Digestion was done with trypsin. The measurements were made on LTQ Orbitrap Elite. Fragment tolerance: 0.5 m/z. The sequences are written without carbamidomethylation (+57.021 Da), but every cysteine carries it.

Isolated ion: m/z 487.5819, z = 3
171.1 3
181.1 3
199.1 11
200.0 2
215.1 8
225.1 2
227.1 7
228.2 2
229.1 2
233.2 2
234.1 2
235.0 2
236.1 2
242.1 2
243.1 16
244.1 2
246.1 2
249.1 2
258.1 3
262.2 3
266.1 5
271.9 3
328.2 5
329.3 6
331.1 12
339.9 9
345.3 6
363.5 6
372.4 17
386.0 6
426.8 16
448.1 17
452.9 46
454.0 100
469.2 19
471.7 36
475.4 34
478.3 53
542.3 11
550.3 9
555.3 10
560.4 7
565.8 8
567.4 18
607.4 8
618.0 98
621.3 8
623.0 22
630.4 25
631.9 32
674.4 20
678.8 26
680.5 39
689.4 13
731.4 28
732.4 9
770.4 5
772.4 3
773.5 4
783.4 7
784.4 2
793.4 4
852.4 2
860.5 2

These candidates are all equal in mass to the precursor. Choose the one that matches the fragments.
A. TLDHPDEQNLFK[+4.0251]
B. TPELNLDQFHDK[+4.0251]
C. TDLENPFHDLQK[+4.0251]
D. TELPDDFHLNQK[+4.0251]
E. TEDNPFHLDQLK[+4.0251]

B, sequence TPELNLDQFHDK[+4.0251]. Tally of matched b and y ions: 6 for A, 13 for B, 3 for C, 3 for D and 2 for E.

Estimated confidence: confident
What each peak is: 266.1 y2 | 550.3 y4 | 339.9 y5++ | 793.4 y6 | 454.0 y7++ | 567.4 y9++ | 631.9 y10++ | 680.5 y11++ | 199.1 b2 | 328.2 b3 | 555.3 b5 | 783.4 b7 | 623.0 y10-H2O++ | 181.1 b2-H2O | 171.1 a2 | 784.4 b7 isotope